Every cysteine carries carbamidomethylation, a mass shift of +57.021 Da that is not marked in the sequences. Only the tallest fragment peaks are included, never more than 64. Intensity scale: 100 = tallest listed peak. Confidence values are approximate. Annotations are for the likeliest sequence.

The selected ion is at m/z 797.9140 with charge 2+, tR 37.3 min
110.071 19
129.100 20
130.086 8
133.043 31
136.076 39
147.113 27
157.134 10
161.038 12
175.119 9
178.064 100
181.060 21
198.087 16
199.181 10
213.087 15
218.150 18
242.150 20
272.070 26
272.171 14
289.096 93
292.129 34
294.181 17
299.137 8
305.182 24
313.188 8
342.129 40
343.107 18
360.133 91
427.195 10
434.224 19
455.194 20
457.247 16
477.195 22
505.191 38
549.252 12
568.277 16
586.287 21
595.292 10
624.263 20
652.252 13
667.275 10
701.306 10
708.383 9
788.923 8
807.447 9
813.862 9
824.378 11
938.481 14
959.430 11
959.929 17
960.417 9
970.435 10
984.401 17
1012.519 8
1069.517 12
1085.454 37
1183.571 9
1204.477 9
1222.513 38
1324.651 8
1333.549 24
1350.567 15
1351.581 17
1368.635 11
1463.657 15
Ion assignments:
110.071,H immonium
175.119,y1
199.181,a2
272.171,y2
595.292,y5
708.383,y6
807.447,y7
938.481,y8
1069.517,y9
1183.571,y10
1368.635,y12
Peptide candidates:
- LINANMMVLGHEPR (good)
PTMs: none; Molecular formula: C68H115N21O19S2; Calculated monoisotopic mass: 1593.8120 Da; Explained intensity: 10%; Bonds covered: 9 of 13; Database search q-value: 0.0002

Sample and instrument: Source species: Bos taurus. The sample: strain: Holstein; material: rumen epithelium. Digestion of the proteins employed trypsin. Spectra were recorded on Q Exactive HF using HCD fragmentation.